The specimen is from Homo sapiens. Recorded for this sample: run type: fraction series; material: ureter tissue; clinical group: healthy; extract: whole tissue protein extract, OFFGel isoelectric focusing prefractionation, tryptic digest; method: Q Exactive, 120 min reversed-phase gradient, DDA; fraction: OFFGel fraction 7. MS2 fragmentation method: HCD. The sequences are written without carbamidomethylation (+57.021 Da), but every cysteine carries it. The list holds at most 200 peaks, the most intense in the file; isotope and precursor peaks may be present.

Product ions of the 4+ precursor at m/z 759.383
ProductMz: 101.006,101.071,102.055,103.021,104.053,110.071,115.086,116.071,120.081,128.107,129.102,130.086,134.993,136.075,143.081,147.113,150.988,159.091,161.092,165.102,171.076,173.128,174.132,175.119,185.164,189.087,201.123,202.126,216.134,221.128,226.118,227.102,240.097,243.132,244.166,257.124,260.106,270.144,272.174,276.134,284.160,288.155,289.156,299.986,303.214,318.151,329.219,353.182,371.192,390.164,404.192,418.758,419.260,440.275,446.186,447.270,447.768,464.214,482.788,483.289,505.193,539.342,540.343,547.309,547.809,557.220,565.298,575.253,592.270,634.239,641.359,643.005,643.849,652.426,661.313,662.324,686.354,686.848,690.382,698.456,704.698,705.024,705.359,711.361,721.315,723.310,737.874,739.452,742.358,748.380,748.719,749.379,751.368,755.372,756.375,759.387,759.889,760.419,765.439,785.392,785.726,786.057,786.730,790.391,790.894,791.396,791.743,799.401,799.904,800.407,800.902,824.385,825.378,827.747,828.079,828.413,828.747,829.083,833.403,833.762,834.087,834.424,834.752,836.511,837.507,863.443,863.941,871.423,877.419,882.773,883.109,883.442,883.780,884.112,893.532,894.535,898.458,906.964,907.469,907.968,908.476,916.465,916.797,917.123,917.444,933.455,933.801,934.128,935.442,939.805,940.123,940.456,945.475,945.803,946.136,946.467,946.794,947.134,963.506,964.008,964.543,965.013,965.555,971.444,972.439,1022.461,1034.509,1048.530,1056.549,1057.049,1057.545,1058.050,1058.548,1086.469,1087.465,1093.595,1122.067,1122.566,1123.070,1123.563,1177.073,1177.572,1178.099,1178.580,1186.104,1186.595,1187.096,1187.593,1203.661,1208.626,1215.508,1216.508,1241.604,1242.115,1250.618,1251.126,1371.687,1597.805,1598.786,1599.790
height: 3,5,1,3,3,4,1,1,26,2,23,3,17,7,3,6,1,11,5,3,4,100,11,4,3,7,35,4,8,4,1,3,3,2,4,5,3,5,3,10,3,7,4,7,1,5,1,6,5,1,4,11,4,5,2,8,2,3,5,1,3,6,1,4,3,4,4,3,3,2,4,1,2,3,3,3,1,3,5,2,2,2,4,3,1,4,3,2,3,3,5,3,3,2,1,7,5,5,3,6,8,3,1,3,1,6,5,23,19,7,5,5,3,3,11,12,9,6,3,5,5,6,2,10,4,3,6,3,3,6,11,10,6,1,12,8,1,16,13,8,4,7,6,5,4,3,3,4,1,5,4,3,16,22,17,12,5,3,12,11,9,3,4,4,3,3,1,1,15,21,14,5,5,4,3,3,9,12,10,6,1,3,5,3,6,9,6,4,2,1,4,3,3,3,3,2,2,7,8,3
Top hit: SLSTFQQMWISKPEYDEAGPSIVHRK 0.99
Molecular formula: C136H208N36O41S
Intensity explained: 67%
Bond coverage: 22 of 25
Source protein: Actin, gamma-enteric smooth muscle (ACTG2, P63267)
Peak assignments: 101.071 is Q immonium, 102.055 is E immonium, 104.053 is M immonium, 110.071 is H immonium, 120.081 is F immonium, 129.102 is y1-H2O+, 130.086 is y1-NH3+, 136.075 is Y immonium, 147.113 is y1+, 159.091 is W immonium, 161.092 is internal-ST-CO, 171.076 is internal-ST-H2O, 173.128 is a2+, 174.132 is a2+ M+1, 189.087 is internal-ST, 201.123 is b2+, 202.126 is b2+ M+1, 216.134 is internal-SK, 226.118 is internal-AGP, 227.102 is internal-PE, 257.124 is internal-QQ, 260.106 is internal-QM, 270.144 is b3-H2O+, 276.134 is internal-FQ, 288.155 is b3+, 303.214 is y2+, 329.219 is internal-ISK, 371.192 is b4-H2O+, 390.164 is internal-PEY, 404.192 is internal-FQQ, 418.758 is y7++, 419.260 is y7++ M+1, 440.275 is y3+, 446.186 is internal-QMW, 447.270 is y8++, 447.768 is y8++ M+1, 464.214 is internal-STFQ, 482.788 is y9++, 483.289 is y9++ M+1, 505.193 is internal-PEYD, 539.342 is y4+, 540.343 is y4+ M+1, 547.309 is y10++, 547.809 is y10++ M+1, 634.239 is internal-PEYDE, 652.426 is y5+, 686.354 is y12++, 704.698 is y18+++, 739.452 is y6+, 742.358 is y13-NH3++, 748.380 is y19+++, 748.719 is y19+++ M+1, 759.387 is prec++++, 790.391 is y14-H2O++, 790.894 is y14-H2O++ M+1, 799.401 is y14++, 799.904 is y14++ M+1, 800.407 is y14++ M+2, 800.902 is y14++ M+3, 836.511 is y7+, 837.507 is y7+ M+1, 863.443 is y15++, 863.941 is y15++ M+1, 882.773 is y22+++, 883.109 is y22+++ M+1, 883.442 is y22+++ M+2, 883.780 is y22+++ M+3, 893.532 is y8+, 894.535 is y8+ M+1, 898.458 is y16-NH3++, 906.964 is y16++, 907.469 is y16++ M+1, 907.968 is y16++ M+2, 908.476 is y16++ M+3, 916.465 is y23+++, 916.797 is y23+++ M+1, 945.475 is y24+++, 945.803 is y24+++ M+1, 946.136 is y24+++ M+2, 946.467 is y24+++ M+3, 963.506 is y17++, 964.008 is y17++ M+1, 1056.549 is y18++, 1057.049 is y18++ M+1, 1057.545 is y18++ M+2, 1058.050 is y18++ M+3, 1122.067 is y19++, 1122.566 is y19++ M+1, 1123.070 is y19++ M+2, 1123.563 is y19++ M+3, 1177.572 is y20-NH3++, 1186.104 is y20++, 1208.626 is y11+, 1241.604 is y21-NH3++, 1242.115 is y21-NH3++ M+1, 1371.687 is y12+, 1597.805 is y14+